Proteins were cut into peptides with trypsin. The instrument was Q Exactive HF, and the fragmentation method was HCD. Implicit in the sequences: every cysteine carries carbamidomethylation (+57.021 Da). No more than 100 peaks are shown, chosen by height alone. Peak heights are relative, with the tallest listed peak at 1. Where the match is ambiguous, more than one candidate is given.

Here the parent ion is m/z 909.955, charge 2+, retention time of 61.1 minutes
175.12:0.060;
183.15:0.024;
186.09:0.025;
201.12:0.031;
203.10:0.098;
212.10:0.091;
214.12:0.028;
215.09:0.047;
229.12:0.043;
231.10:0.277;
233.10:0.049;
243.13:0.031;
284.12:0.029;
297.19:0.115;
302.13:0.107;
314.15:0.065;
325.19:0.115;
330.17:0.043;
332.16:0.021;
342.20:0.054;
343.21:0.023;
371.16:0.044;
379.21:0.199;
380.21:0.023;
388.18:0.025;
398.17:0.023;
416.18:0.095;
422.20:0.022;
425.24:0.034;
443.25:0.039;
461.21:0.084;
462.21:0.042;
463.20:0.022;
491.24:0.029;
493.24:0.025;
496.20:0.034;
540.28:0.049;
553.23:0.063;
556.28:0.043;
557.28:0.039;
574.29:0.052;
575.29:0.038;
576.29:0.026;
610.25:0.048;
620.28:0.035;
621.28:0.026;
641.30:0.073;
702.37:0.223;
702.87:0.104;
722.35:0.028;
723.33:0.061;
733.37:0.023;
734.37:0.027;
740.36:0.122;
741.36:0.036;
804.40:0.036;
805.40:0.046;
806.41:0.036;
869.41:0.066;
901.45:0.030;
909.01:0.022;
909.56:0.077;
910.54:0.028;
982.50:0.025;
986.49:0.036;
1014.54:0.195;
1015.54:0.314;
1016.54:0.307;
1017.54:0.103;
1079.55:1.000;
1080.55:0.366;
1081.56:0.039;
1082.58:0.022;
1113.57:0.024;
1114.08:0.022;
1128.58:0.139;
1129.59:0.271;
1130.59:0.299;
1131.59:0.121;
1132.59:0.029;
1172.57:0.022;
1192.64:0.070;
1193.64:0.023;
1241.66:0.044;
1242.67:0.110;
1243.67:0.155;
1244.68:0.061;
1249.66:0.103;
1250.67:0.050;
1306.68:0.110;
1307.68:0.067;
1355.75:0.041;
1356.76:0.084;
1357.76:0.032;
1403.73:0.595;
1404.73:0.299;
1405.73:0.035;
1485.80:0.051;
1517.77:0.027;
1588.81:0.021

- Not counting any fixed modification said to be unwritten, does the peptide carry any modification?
  No modification to report.

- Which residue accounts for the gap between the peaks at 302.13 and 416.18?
  Between the peaks lies a gap of 114.05, matching asparagine (N), for which the residue mass is 114.04.

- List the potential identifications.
  TEANPGGLPIEVFDGFR, 99%

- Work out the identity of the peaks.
  1403.73: y13
1404.73: y13 iso1
231.10: b2
702.37: y13 2+
379.21: y3
740.36: b8
325.19: internal-PGGL
1306.68: y12
302.13: b3
702.87: y13 2+ iso1
1249.66: y11
203.10: a2
416.18: b4
212.10: internal-NP
641.30: y5
1192.64: y10
1307.68: y12 iso1
869.41: y7
553.23: b6-NH3
723.33: b8-NH3
175.12: y1
342.20: internal-IEV
1250.67: y11 iso1
540.28: y9 2+
610.25: b7-NH3
229.12: internal-EV
741.36: b8 iso1
1405.73: y13 iso2
496.20: b5-NH3
243.13: internal-IE
201.12: internal-EV-CO
901.45: p-NH3 2+
284.12: b3-H2O
722.35: b8-H2O
1517.77: y14
982.50: y8
388.18: a4
186.09: internal-AN
1193.64: y10 iso1
380.21: y3 iso1
398.17: b4-H2O
343.21: internal-IEV iso1
1588.81: y15

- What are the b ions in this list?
  b2, b3, b4 and b8.

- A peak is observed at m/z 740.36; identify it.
  The ion b8 accounts for m/z 740.36: the first 8 residues (TEANPGGL), charge 1+.

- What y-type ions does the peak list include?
  y1, y3, y5, y7, y8, y9, y10, y11, y12, y13, y14 and y15.